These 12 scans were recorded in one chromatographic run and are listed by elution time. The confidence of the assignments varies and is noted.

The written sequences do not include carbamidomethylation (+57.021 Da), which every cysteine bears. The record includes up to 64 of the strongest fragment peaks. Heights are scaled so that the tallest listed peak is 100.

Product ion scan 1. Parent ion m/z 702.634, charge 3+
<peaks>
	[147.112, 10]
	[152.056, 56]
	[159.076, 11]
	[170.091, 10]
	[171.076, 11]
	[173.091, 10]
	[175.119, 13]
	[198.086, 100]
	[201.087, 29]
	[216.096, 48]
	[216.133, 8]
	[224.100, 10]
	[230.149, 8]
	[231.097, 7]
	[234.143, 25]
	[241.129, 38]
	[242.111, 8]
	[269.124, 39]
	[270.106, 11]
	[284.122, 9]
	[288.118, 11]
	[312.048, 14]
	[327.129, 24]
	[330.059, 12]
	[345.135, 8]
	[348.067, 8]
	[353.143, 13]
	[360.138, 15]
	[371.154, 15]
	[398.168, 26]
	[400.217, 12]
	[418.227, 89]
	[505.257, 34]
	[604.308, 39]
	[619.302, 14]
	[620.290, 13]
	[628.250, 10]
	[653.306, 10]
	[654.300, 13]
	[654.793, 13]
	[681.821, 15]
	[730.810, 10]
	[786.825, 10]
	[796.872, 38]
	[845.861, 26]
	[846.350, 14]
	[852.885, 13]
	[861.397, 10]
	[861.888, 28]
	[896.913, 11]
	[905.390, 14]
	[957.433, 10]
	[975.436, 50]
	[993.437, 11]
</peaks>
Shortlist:
* AGSAETESATKAS(+79.97)TDNSPSSK (confidence 0.55)
* AGSAETESATKAST(+79.97)DNSPSSK (confidence 0.35)
* AGSAETES(+79.97)ATKASTDNSPSSK (confidence 0.05)
The peaks do not settle the modification site.
Neutral mass: 2104.880 Da
Marked peaks, taking the likeliest candidate: y1 at 147.112, internal-SA at 159.076, internal-AT at 173.091, b3-H2O at 198.086, internal-AE at 201.087, b3 at 216.096, y2-H2O at 216.133, internal-TK at 230.149, internal-ET at 231.097, y2 at 234.143, b4-H2O at 269.124, internal-SAE-H2O at 270.106, internal-SAE at 288.118, internal-ETE at 360.138, b5-H2O at 398.168, y4-H2O at 400.217, y4 at 418.227, y5 at 505.257, y6 at 619.302, b7-H2O at 628.250, y14-H3PO4(2+) at 681.821, y14(2+) at 730.810, y15-NH3(2+) at 786.825, y16-H3PO4(2+) at 796.872, y16(2+) at 845.861, y17-H3PO4(2+) at 861.397, y18-H3PO4(2+) at 896.913, b10 at 905.390, y10-H3PO4 at 975.436

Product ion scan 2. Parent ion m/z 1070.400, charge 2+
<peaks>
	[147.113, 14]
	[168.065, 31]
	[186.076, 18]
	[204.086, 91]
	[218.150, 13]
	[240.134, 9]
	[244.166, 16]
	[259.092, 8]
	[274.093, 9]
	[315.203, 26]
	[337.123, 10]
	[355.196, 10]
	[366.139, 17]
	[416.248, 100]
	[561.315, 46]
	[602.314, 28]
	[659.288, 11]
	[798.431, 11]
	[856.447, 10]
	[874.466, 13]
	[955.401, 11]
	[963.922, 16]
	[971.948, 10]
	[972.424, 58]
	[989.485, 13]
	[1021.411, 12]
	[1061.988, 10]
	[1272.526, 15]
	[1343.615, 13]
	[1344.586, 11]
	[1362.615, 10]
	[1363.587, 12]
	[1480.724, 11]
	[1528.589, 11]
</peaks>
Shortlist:
* GLS(+79.97)GSS(+79.97)EDEEDSGKGEPTAK (confidence 0.35)
* GLS(+79.97)GS(+79.97)SEDEEDSGKGEPTAK (confidence 0.30)
* GLSGS(+79.97)S(+79.97)EDEEDSGKGEPTAK (confidence 0.20)
The peaks do not settle the modification site.
Neutral mass: 2138.785 Da
Marked peaks, taking the likeliest candidate: y1 at 147.113, y2 at 218.150, b3-H3PO4 at 240.134, y4 at 416.248, y6 at 602.314, y9-H2O at 856.447, y9 at 874.466, y10 at 989.485, parent-H3PO4(2+) at 1021.411, y13-H2O at 1344.586, y13 at 1362.615

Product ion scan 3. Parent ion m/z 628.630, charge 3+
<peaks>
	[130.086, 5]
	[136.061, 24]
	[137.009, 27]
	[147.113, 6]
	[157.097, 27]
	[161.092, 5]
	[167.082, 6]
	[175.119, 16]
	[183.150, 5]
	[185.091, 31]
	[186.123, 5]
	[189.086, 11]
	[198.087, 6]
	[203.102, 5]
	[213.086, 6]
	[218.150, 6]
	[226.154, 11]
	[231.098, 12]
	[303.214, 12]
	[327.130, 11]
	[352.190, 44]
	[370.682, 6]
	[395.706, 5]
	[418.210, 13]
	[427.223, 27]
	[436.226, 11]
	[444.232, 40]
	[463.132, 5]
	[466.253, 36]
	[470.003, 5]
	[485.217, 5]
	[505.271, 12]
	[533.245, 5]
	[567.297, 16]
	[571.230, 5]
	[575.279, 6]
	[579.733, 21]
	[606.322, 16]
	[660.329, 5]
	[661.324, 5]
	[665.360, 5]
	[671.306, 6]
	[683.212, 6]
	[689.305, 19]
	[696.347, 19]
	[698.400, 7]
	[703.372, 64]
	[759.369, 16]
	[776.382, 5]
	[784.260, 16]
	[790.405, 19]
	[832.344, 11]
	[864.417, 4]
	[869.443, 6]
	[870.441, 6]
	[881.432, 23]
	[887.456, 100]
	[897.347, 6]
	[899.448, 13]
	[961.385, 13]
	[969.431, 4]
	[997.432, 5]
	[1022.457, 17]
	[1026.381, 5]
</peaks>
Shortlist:
* TSSKESS(+79.97)PIPSPTSDRK (confidence 0.60)
* TSS(+79.97)KESSPIPSPTSDRK (confidence 0.20)
* TSSKES(+79.97)SPIPSPTSDRK (confidence 0.15)
The peaks do not settle the modification site.
Neutral mass: 1882.868 Da
Marked peaks, taking the likeliest candidate: y1-NH3 at 130.086, y1 at 147.113, internal-PS-CO at 157.097, a2 at 161.092, internal-PS-H2O at 167.082, internal-PS at 185.091, b2 at 189.086, y2 at 303.214, y6(2+) at 352.190, y7(2+) at 395.706, y8(2+) at 444.232, y4 at 505.271, y5 at 606.322, b7-H3PO4 at 689.305, y6 at 703.372, y7 at 790.405, y8-H2O at 869.443, y8-H2O isotope at 870.441, y8 at 887.456, b9-H3PO4 at 899.448, a9 at 969.431, b9 at 997.432

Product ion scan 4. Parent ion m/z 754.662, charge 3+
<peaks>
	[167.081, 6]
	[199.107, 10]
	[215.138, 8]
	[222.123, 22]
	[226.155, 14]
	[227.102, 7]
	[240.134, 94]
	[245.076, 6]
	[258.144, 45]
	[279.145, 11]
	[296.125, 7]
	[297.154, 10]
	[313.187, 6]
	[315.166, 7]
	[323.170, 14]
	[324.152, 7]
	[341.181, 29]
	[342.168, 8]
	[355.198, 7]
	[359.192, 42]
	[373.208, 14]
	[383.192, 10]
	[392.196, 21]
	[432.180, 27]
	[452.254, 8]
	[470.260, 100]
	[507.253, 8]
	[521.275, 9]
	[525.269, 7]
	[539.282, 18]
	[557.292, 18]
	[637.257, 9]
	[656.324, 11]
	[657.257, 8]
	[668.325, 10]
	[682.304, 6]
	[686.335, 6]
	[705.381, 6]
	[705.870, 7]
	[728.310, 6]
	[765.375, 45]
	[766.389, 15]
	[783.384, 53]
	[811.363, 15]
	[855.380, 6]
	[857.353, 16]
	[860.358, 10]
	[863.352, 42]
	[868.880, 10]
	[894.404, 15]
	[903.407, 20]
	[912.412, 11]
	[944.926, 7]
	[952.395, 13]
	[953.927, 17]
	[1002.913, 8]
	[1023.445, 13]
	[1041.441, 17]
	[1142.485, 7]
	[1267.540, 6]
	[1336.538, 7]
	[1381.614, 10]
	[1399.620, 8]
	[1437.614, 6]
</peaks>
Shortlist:
* EKTPSPKEEDEEPES(+79.97)PPEK (confidence 0.99)
Molecular formula: C92H145N22O42P
Monoisotopic mass: 2260.9624 Da
Neutral mass: 2260.964 Da
Order taken from the database: E1-K2, P4-S5, P6-E12, P13-E14, P17-K19
Marked peaks: internal-TP at 199.107, internal-PK at 226.155, internal-EP at 227.102, b2-H2O at 240.134, internal-ED at 245.076, b2 at 258.144, internal-SPK at 313.187, internal-PPE at 324.152, b3-H2O at 341.181, b3-NH3 at 342.168, y3-H2O at 355.198, b3 at 359.192, y3 at 373.208, y7-H3PO4(2+) at 383.192, y7(2+) at 432.180, y4-H2O at 452.254, y4 at 470.260, b5-H2O at 525.269, y5-H3PO4 at 539.282, y5 at 637.257, y6-H3PO4 at 668.325, internal-PKEEDE at 728.310, y7-H3PO4 at 765.375, y14-H3PO4(2+) at 811.363, y14(2+) at 860.358, y7 at 863.352, y16-H3PO4(2+) at 903.407, b17-H3PO4(2+) at 944.926, y16(2+) at 952.395, y17-H3PO4(2+) at 953.927, y17(2+) at 1002.913, y11-H3PO4 at 1267.540, b12-H2O at 1381.614, b12 at 1399.620

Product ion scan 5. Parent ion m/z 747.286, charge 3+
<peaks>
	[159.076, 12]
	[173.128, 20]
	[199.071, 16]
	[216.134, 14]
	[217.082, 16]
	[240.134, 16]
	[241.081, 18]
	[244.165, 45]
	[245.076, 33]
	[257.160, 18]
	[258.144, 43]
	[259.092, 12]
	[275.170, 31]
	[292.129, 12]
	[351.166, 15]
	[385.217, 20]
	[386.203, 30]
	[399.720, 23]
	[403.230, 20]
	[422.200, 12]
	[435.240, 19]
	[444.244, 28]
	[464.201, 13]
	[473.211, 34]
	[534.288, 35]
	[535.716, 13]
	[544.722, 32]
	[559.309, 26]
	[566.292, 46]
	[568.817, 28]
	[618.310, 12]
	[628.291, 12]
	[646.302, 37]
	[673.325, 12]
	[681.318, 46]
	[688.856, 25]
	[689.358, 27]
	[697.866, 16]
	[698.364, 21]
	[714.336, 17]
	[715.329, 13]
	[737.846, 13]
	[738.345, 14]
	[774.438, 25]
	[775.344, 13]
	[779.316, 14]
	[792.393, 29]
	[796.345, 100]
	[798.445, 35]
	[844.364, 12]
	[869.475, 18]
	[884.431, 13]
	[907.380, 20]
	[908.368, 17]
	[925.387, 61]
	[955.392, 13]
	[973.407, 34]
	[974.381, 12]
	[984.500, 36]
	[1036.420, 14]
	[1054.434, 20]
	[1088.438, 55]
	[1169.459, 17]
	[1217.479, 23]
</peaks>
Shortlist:
* KSLDSDES(+79.97)EDEEDDYQQK (confidence 0.98)
Molecular formula: C86H131N22O46P
Monoisotopic mass: 2238.8325 Da
Source protein: PDGFA associated protein 1 (PDAP1, F7BKG0)
Neutral mass: 2238.836 Da
Order taken from the database: K1-S2, L3-D4, S5-D6, S8-E9, Q17-K18
Marked peaks: b2 at 216.134, internal-DE-CO at 217.082, internal-EE-H2O at 241.081, internal-DE at 245.076, y2-H2O at 257.160, y2-NH3 at 258.144, internal-EE at 259.092, y2 at 275.170, internal-YQ at 292.129, y3-H2O at 385.217, y3-NH3 at 386.203, y3 at 403.230, b4 at 444.244, b10-H3PO4(2+) at 544.722, y4 at 566.292, a6 at 618.310, b6-H2O at 628.291, b6 at 646.302, y5 at 681.318, b7 at 775.344, y6-NH3 at 779.316, y6 at 796.345, b8-H3PO4 at 844.364, y7-H2O at 907.380, y7-NH3 at 908.368, y7 at 925.387, b9-H3PO4 at 973.407, y8-H2O at 1036.420, y8 at 1054.434, b10-H3PO4 at 1088.438, y9 at 1169.459, b11-H3PO4 at 1217.479

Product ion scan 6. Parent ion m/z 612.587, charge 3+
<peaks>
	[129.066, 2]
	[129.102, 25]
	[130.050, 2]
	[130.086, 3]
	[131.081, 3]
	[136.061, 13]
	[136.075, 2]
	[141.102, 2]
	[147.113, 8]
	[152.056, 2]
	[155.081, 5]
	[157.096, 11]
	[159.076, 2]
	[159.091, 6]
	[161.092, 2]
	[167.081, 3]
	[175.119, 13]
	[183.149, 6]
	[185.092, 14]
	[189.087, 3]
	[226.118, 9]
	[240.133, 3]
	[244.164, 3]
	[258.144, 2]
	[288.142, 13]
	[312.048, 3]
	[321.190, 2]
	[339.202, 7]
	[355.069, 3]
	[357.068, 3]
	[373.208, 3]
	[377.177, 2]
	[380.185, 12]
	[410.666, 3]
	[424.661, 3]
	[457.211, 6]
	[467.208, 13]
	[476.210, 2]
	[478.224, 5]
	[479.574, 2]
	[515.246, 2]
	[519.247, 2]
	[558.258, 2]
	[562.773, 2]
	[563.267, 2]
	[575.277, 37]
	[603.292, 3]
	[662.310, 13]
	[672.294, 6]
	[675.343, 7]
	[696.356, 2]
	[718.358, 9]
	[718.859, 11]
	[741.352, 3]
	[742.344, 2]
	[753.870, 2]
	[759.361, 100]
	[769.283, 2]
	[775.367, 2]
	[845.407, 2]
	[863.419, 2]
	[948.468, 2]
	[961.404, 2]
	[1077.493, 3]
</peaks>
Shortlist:
* TSSKES(+79.97)S(+79.97)PIPSPTSDR (confidence 0.45)
* TSS(+79.97)KESS(+79.97)PIPSPTSDR (confidence 0.35)
* TSS(+79.97)KES(+79.97)SPIPSPTSDR (confidence 0.10)
The peaks do not settle the modification site.
Neutral mass: 1834.739 Da
Marked peaks, taking the likeliest candidate: internal-PS-CO at 157.096, a2 at 161.092, internal-PS-H2O at 167.081, y1 at 175.119, internal-PS at 185.092, b2 at 189.087, internal-KE-H2O at 240.133, internal-KE at 258.144, y5(2+) at 288.142, y3 at 377.177, y7(2+) at 380.185, y4 at 478.224, b5-H2O at 515.246, y5 at 575.277, y6 at 662.310, y7-H2O at 741.352, y7 at 759.361

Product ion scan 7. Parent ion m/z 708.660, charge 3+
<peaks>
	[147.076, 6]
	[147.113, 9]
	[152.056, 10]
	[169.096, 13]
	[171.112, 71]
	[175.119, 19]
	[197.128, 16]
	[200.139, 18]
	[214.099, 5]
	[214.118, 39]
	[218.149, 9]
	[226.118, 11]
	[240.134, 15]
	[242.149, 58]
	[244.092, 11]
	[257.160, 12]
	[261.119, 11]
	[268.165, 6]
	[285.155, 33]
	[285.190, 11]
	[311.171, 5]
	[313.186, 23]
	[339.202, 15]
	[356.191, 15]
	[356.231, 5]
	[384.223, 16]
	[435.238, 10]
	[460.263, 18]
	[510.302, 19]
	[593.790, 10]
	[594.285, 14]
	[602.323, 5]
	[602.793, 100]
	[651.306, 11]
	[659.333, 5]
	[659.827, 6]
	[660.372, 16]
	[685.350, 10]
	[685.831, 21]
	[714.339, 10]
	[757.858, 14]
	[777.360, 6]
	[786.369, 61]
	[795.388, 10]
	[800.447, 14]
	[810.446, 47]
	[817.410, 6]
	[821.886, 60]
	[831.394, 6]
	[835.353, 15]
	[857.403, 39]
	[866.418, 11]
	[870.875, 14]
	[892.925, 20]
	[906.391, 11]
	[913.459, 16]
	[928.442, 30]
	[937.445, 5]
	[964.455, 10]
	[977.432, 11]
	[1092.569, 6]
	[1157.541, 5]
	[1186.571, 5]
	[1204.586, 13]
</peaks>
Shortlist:
* VAAAAAGSGPS(+79.97)PPGSPGHDRER (confidence 0.90)
* VAAAAAGSGPSPPGS(+79.97)PGHDRER (confidence 0.05)
The peaks do not settle the modification site.
Molecular formula: C84H135N30O33P
Monoisotopic mass: 2122.9545 Da
Source protein: Phosphatidylinositol 4-kinase type 2 (PI4K2A, A0A1D5QJT5)
Neutral mass: 2122.958 Da
Order taken from the database: V1-A2, G7-S11, P12-S15, P16-D19, R20-E21
Marked peaks, taking the likeliest candidate: b2 at 171.112, y1 at 175.119, internal-AAA at 214.118, b3 at 242.149, internal-AAAA at 285.155, a4 at 285.190, b4 at 313.186, a5 at 356.231, b5 at 384.223, y3 at 460.263, y11-H2O(2+) at 593.790, y11-NH3(2+) at 594.285, y11(2+) at 602.793, y13-H3PO4(2+) at 685.831, y14-H3PO4(2+) at 714.339, y15-H3PO4(2+) at 757.858, y16-H3PO4(2+) at 786.369, y17-H3PO4(2+) at 821.886, y16(2+) at 835.353, y18-H3PO4(2+) at 857.403, y7 at 866.418, y17(2+) at 870.875, y19-H3PO4(2+) at 892.925, y18(2+) at 906.391, y20-H3PO4(2+) at 928.442, y20(2+) at 977.432, y11-H2O at 1186.571, y11 at 1204.586

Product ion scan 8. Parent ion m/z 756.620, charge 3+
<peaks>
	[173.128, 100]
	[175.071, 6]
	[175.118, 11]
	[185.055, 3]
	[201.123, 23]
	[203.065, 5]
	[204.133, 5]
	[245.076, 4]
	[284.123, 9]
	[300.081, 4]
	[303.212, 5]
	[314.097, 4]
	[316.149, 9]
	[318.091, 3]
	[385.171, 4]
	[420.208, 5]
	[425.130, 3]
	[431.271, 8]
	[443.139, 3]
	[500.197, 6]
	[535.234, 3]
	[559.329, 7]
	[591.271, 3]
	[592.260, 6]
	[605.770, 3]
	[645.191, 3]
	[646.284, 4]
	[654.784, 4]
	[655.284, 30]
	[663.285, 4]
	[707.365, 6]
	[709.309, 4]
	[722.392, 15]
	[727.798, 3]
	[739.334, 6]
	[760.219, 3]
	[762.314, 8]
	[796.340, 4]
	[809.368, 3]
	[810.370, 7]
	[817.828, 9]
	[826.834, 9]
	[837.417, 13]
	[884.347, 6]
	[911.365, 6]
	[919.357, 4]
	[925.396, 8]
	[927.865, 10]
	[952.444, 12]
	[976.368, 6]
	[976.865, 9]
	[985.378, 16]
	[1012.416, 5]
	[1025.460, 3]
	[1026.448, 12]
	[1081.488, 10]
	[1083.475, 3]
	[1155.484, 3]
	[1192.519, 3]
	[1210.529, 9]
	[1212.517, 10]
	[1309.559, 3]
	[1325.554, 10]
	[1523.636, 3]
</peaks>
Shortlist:
* SLDSDES(+79.97)EDEEDDYQQKR (confidence 0.99)
Molecular formula: C86H131N24O46P
Monoisotopic mass: 2266.8387 Da
Source protein: PDGFA associated protein 1 (PDAP1, F7BKG0)
Neutral mass: 2266.838 Da
Order taken from the database: S1-L2, S4-S7
Marked peaks: a2 at 173.128, internal-DS-CO at 175.071, y1 at 175.118, internal-DS-H2O at 185.055, b2 at 201.123, internal-DS at 203.065, internal-DE at 245.076, internal-DSD-H2O at 300.081, y2 at 303.212, b3 at 316.149, internal-DSD at 318.091, b4-H2O at 385.171, y3 at 431.271, b5-H2O at 500.197, y4 at 559.329, y9(2+) at 605.770, y10(2+) at 663.285, y5 at 722.392, y11(2+) at 727.798, y12-H3PO4(2+) at 762.314, y13-H3PO4(2+) at 826.834, y6 at 837.417, y14-H3PO4(2+) at 884.347, y15-H3PO4(2+) at 927.865, y7 at 952.444, y16-H3PO4(2+) at 985.378, y8 at 1081.488, y9-H2O at 1192.519, y9 at 1210.529, y10 at 1325.554

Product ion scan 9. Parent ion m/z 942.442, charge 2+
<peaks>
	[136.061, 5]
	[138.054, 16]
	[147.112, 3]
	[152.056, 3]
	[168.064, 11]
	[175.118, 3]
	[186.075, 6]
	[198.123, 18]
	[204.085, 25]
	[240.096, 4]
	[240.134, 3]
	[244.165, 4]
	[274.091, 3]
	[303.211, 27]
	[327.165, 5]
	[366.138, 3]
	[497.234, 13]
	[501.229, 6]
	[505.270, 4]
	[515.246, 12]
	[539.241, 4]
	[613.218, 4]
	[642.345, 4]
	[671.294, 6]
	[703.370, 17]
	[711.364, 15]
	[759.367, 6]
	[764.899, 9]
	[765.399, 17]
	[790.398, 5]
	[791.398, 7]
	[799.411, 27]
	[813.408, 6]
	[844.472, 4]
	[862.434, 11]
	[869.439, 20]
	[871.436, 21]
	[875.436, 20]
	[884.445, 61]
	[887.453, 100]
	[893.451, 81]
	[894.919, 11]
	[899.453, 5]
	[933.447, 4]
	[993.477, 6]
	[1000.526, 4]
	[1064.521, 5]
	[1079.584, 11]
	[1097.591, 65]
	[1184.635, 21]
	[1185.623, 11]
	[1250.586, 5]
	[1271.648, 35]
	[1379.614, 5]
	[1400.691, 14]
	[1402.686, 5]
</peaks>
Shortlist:
* TSS(+79.97)KESSPIPSPTSDRK (confidence 0.80)
* T(+79.97)SSKESSPIPSPTSDRK (confidence 0.10)
* TS(+79.97)SKESSPIPSPTSDRK (confidence 0.05)
The peaks do not settle the modification site.
Neutral mass: 1882.869 Da
Marked peaks, taking the likeliest candidate: y1 at 147.112, y2 at 303.211, y4 at 505.270, b5-H3PO4 at 515.246, b5 at 613.218, y6 at 703.370, y14(2+) at 764.899, y14(2+) isotope at 765.399, y7 at 790.398, y15-H3PO4(2+) at 799.411, y8-H2O at 869.439, y8 at 887.453, parent-H3PO4(2+) at 893.451, b9-H3PO4 at 899.453, y9 at 1000.526, y10-H2O at 1079.584, y10 at 1097.591, y11 at 1184.635, y12 at 1271.648, b13 at 1379.614, y13 at 1400.691

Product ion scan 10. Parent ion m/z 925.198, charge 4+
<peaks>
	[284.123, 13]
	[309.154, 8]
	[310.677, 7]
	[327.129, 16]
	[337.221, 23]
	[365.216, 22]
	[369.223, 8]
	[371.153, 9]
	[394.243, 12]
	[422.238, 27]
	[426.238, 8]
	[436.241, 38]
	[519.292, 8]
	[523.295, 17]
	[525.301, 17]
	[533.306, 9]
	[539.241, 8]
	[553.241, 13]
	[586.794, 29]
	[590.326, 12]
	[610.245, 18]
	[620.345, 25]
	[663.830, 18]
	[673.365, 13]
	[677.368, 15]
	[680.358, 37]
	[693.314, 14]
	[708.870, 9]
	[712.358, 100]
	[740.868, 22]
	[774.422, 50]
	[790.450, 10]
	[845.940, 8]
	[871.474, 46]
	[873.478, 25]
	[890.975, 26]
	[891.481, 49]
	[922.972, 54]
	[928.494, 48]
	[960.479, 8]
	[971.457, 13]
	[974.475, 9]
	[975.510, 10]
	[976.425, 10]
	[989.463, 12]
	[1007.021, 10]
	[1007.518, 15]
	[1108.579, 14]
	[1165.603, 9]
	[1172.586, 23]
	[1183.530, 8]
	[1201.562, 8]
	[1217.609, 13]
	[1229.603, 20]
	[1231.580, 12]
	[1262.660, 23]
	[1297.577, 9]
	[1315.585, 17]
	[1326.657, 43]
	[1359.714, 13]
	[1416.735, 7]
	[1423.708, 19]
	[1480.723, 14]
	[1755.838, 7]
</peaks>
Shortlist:
* EKVVS(+79.97)PPATPDNPADSPAPGPLGPPGPM(+15.99)GPPGPPGPPR (confidence 0.98)
Molecular formula: C161H250N43O53PS
Monoisotopic mass: 3696.7647 Da
Neutral mass: 3696.763 Da
Order taken from the database: E1-T9, P10-N12, P13-S16, P17-A18, P19-G20, P21-L22, P27-M28, P34-G35, P36-R38
Marked peaks: internal-PAD at 284.123, internal-GPPG at 309.154, y6(2+) at 310.677, internal-PDN at 327.129, internal-PGPL at 365.216, y3 at 369.223, internal-PADS at 371.153, internal-PGPLG at 422.238, y9(2+) at 436.241, internal-PGPLGP at 519.292, y5 at 523.295, b5-H3PO4 at 525.301, internal-PAPGPL at 533.306, internal-PADSPA at 539.241, internal-PPGPM(+15.99)G at 553.241, y12(2+) at 586.794, internal-PDNPAD at 610.245, y6 at 620.345, y14(2+) at 663.830, y7 at 677.368, y15-CH4SO(2+) at 680.358, y16-CH4SO(2+) at 708.870, y15(2+) at 712.358, y16(2+) at 740.868, y8 at 774.422, y18(2+) at 845.940, y9 at 871.474, y20-CH4SO(2+) at 890.975, b9-H3PO4 at 891.481, y20(2+) at 922.972, y10 at 928.494, b9-H2O at 971.457, b9 at 989.463, y22(2+) at 1007.021, y22(2+) isotope at 1007.518, y12-CH4SO at 1108.579, y13-CH4SO at 1165.603, y12 at 1172.586, b11-H2O at 1183.530, b12-H3PO4 at 1217.609, y13 at 1229.603, y14-CH4SO at 1262.660, b12-H2O at 1297.577, b12 at 1315.585, y14 at 1326.657, y15-CH4SO at 1359.714, y16-CH4SO at 1416.735, y15 at 1423.708, y16 at 1480.723, b18-H3PO4 at 1755.838

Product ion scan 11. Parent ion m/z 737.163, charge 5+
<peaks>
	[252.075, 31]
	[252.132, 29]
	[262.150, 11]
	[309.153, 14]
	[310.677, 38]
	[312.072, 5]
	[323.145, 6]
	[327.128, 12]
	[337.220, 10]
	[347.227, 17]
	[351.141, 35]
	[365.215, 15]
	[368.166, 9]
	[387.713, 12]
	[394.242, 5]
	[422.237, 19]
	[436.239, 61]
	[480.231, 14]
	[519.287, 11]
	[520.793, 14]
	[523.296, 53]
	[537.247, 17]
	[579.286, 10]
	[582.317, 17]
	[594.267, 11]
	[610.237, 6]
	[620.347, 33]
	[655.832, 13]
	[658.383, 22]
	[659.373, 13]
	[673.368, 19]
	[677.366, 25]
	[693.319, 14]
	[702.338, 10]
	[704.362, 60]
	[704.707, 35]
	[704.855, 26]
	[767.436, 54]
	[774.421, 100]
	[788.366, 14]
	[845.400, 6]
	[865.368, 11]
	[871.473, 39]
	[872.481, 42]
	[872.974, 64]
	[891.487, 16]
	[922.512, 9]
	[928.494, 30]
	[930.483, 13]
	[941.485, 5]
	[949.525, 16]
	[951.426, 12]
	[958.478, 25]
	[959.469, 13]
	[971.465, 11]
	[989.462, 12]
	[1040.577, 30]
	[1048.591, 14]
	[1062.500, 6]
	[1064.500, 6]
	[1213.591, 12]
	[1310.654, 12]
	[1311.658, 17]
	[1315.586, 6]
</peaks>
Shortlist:
* EKVVS(+79.97)PPATPDNPADSPAPGPLGPPGPMGPPGPPGPPR (confidence 0.85)
Molecular formula: C161H250N43O52PS
Monoisotopic mass: 3680.7698 Da
Neutral mass: 3680.779 Da
Order taken from the database: E1-T9, P10-N12, P13-G23, P25-M28, P34-R38
Marked peaks: internal-PGP at 252.132, y5(2+) at 262.150, internal-GPPG at 309.153, y6(2+) at 310.677, internal-PDN at 327.128, internal-PGPL at 365.215, y8(2+) at 387.713, internal-PGPLG at 422.237, y9(2+) at 436.239, internal-PGPLGP at 519.287, y5 at 523.296, internal-PPGPMG at 537.247, y6 at 620.347, y14(2+) at 655.832, y7 at 677.366, y15(2+) at 704.362, y8 at 774.421, y9 at 871.473, y9 isotope at 872.481, b9-H3PO4 at 891.487, y10 at 928.494, b9 at 989.462, y14 at 1310.654, y14 isotope at 1311.658, b12 at 1315.586

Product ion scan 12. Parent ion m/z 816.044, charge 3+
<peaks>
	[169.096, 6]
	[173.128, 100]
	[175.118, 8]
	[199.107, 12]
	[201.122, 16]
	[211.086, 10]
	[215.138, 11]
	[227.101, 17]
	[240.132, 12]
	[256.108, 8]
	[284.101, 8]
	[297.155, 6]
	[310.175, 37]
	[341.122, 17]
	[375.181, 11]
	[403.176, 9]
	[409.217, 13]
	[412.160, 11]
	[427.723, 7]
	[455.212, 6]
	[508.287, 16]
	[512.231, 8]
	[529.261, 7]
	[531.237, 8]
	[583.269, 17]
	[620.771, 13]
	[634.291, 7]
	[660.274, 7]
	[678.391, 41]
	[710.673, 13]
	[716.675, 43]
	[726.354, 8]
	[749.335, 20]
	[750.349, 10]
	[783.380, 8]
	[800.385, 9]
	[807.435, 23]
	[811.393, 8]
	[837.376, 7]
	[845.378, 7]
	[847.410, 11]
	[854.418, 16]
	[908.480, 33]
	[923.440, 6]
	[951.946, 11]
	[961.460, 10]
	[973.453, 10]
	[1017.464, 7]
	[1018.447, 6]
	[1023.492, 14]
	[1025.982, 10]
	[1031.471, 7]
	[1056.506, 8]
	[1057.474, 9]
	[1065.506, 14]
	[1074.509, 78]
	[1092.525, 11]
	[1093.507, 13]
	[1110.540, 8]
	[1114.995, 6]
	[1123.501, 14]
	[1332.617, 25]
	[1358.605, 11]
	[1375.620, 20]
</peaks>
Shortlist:
* SLPELDRDKS(+79.97)DSDTEGLVFSR (confidence 0.80)
* SLPELDRDKSDS(+79.97)DTEGLVFSR (confidence 0.20)
The peaks do not settle the modification site.
Neutral mass: 2445.110 Da
Marked peaks, taking the likeliest candidate: a2 at 173.128, y1 at 175.118, internal-PE-CO at 199.107, b2 at 201.122, internal-PE at 227.101, y3 at 409.217, internal-PELD at 455.212, y4 at 508.287, b11-NH3(2+) at 660.274, y6 at 678.391, y19(3+) at 749.335, parent-H3PO4(3+) at 783.380, y7 at 807.435, y15-H3PO4(2+) at 847.410, y8 at 908.480, y17-H3PO4(2+) at 961.460, y18-H3PO4(2+) at 1025.982, y19-H3PO4(2+) at 1074.509, y10-H2O at 1092.525, y10-NH3 at 1093.507, y10 at 1110.540, y19-NH3(2+) at 1114.995, y19(2+) at 1123.501

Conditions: The study's record names Macaca mulatta and Rattus norvegicus. Sample details: material: dorsolateral prefrontal cortex; time: 19.5 years of age; age group: aged, low tau phosphorylation; extract: heat-stable fraction, TiO2 phosphopeptide enrichment. The peptides come from proteins digested with trypsin. What were the spectra measured on? Q Exactive.